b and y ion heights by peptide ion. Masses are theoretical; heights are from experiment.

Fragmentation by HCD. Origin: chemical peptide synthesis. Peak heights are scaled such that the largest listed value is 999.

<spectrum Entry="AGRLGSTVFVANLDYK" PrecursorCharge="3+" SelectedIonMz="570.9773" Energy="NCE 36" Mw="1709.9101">
<Mz>129.066 147.113 310.176 322.180 371.714 398.251 425.203 445.248 455.272 538.287 542.305 643.352 652.330 723.367 742.421 822.436 889.489 969.504 988.557</Mz>
<intensity>9 278 655 10 15 18 317 13 81 170 107 869 311 999 919 414 562 316 13</intensity>
<ion>"b2" "y1" "y2" "b7++" "b8++" "b4" "y3" "b9++" "b5" "y4" "b6" "b7" "y5" "y6" "b8" "y7" "b9" "y8" "b10"</ion>
</spectrum>

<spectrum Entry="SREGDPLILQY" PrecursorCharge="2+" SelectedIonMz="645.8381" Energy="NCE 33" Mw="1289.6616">
<Mz>182.081 244.140 273.119 310.140 321.646 373.183 378.188 423.224 430.204 434.730 491.272 536.308 545.231 555.301 642.284 746.445 755.368 868.452 981.536 1109.595</Mz>
<intensity>157 15 2 242 96 10 150 82 8 253 54 6 999 11 98 8 872 961 359 60</intensity>
<ion>"y1" "b2" "b5++" "y2" "b6++" "b3" "b7++" "y3" "b4" "b8++" "b9++" "y4" "b5" "b10++" "b6" "y6" "b7" "b8" "b9" "b10"</ion>
</spectrum>

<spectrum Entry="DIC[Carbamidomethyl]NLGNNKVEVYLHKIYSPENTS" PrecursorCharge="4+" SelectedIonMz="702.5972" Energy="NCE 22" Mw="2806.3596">
<Mz>106.050 207.098 229.118 321.140 389.149 503.192 515.243 547.236 564.777 588.288 616.276 634.268 636.335 674.349 712.364 725.374 731.371 754.384 769.066 775.896 807.080 829.749 840.417 860.423 867.764 901.446</Mz>
<intensity>57 101 217 28 72 24 15 46 14 30 54 32 13 75 14 56 132 12 41 10 211 65 34 999 117 109</intensity>
<ion>"y1" "y2" "b2" "y3" "b3" "b4" "b9++" "y5" "b10++" "y10++" "b5" "y6" "y16+++" "y17+++" "y18+++" "b18+++" "y19+++" "b19+++" "y20+++" "y13++" "y21+++" "b21+++" "y14++" "y22+++" "b22+++" "b23+++"</ion>
</spectrum>

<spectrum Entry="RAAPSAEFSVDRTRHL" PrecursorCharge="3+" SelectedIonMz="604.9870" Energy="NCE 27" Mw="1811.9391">
<Mz>132.102 269.161 341.709 565.807 644.326 683.347 772.900 793.408 828.926 1131.543</Mz>
<intensity>201 311 999 680 162 515 317 183 250 280</intensity>
<ion>"y1" "y2" "y5++" "y9++" "b12++" "b7" "b14++" "y14++" "y15++" "b11"</ion>
</spectrum>

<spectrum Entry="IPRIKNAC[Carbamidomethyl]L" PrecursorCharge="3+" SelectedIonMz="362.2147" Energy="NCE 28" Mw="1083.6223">
<Mz>132.102 211.144 292.133 304.716 361.737 363.170 367.245 397.256 437.750 477.271 480.329 486.276 605.308 608.424 718.392 722.467 793.504 874.493</Mz>
<intensity>112 5 130 3 21 8 36 55 18 55 9 999 9 18 11 11 11 3</intensity>
<ion>"y1" "b2" "y2" "b5++" "b6++" "y3" "b3" "b7++" "y7++" "b8++" "b4" "y8++" "y5" "b5" "y6" "b6" "b7" "y7"</ion>
</spectrum>

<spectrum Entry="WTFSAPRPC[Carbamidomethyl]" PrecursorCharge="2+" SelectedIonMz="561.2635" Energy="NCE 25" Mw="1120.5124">
<Mz>276.101 288.134 417.700 432.202 435.203 472.243 522.235 529.255 600.292 687.324 834.393 846.426 935.440</Mz>
<intensity>73 366 43 26 28 22 37 730 232 540 999 59 284</intensity>
<ion>"y2" "b2" "y7++" "y3" "b3" "b8++" "b4" "y4" "y5" "y6" "y7" "b7" "y8"</ion>
</spectrum>

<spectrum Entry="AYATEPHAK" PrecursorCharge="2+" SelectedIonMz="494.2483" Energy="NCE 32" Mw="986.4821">
<Mz>147.113 218.150 235.108 306.145 341.680 355.209 377.198 452.262 458.730 536.235 581.304 682.352 753.389 916.452</Mz>
<intensity>35 86 618 100 28 67 49 606 54 111 81 438 999 42</intensity>
<ion>"y1" "y2" "b2" "b3" "y6++" "y3" "y7++" "y4" "y8++" "b5" "y5" "y6" "y7" "y8"</ion>
</spectrum>

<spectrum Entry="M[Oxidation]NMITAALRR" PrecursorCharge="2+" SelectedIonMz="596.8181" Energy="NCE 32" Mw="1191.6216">
<Mz>175.119 262.086 344.217 393.126 400.759 466.279 506.210 515.341 523.300 586.378 687.426 800.510 931.551 1018.517</Mz>
<intensity>999 568 71 561 50 210 58 73 264 182 517 254 288 141</intensity>
<ion>"y1" "b2" "y6++" "b3" "y7++" "y8++" "b4" "y4" "y9++" "y5" "y6" "y7" "y8" "b9"</ion>
</spectrum>